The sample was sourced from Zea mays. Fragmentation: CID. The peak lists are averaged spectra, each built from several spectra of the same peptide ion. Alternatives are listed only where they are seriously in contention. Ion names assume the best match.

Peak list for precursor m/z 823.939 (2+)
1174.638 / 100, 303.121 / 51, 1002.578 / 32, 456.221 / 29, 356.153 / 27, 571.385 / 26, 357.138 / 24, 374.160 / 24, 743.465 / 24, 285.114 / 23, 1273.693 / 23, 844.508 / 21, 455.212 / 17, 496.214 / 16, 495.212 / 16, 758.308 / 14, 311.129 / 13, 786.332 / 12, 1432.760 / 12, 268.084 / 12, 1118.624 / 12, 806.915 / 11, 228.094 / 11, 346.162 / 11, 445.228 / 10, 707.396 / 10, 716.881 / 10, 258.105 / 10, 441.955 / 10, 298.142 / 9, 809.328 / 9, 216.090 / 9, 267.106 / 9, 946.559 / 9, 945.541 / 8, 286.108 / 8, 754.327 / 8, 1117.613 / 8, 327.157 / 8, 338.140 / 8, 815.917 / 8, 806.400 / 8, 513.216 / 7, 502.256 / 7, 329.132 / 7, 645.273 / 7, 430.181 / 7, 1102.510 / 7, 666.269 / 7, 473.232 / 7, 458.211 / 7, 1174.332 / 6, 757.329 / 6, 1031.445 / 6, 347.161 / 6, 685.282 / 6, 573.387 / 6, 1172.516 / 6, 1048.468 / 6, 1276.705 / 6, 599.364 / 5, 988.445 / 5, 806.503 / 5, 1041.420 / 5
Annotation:
ion	m/z
y5	571.385
y7	743.465
y8	844.508
y9	945.541
y10	1002.578
y11	1117.613
y12	1174.638
y13	1273.693
b2	216.090
b3	303.121
b4	374.160
b5	473.232
b7	645.273
y15-H2O++	707.396
b3-H2O	285.114
b4-H2O	356.153
b4-NH3	357.138
b5-H2O	455.212
b6-NH3	513.216
b8-NH3	685.282
b9-NH3	786.332
b13-NH3	1172.516
a4	346.162
a5	445.228
y9 M+1	946.559
Putative peptide: TNSAVGDGTTTAIVLAR (prob. 0.99)
Mods: none
Elemental formula: C68H119N21O26
Intensity explained: 59%
Bond coverage: 10 of 16
Order not fixed by the main ion series: T1-N2, T11-A12, I13-R17